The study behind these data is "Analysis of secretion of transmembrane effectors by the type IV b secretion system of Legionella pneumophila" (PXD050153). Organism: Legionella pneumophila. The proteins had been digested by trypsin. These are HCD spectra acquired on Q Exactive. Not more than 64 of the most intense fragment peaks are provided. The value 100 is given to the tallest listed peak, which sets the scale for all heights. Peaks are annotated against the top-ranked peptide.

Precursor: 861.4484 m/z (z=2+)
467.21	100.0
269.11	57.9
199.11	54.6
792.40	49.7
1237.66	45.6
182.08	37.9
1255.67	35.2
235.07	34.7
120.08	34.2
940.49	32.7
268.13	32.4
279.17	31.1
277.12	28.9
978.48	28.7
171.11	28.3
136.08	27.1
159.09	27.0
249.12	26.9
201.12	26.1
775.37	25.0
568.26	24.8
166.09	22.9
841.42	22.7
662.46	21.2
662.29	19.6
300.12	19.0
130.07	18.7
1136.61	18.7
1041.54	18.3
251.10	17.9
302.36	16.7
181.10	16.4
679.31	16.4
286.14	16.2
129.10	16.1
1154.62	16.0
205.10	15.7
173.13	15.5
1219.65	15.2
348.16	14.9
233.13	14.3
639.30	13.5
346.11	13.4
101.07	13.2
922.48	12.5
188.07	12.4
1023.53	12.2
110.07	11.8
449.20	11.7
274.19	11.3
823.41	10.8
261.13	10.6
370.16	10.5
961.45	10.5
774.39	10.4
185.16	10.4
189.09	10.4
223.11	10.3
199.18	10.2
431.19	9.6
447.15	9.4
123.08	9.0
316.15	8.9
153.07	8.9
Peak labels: y1 at 182.08, y2 at 269.11, y3 at 370.16, y4 at 467.21, y5 at 568.26, b2 at 277.12, b7 at 841.42, b8 at 940.49, b9 at 1041.54, b10 at 1154.62, b11 at 1255.67, y2-H2O at 251.10, y4-H2O at 449.20, b7-H2O at 823.41, b8-H2O at 922.48, b9-H2O at 1023.53, b10-H2O at 1136.61, b11-H2O at 1237.66, a2 at 249.12, internal TP-CO at 171.11, internal LS-CO at 173.13, internal TP-H2O at 181.10, internal TS at 189.09, internal TP at 199.11, internal LS at 201.12, internal PTS-H2O at 268.13, internal PTS at 286.14, immonium H at 110.07, immonium F at 120.08, immonium Y at 136.08
Hits:
1. EFLSNLHVTLTPTSY 0.90
Formula: C79H120N18O25
Calculated monoisotopic mass: 1720.8672 Da
Backbone bonds with an ion: 9 of 14
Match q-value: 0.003
Measured neutral mass: 1720.882 Da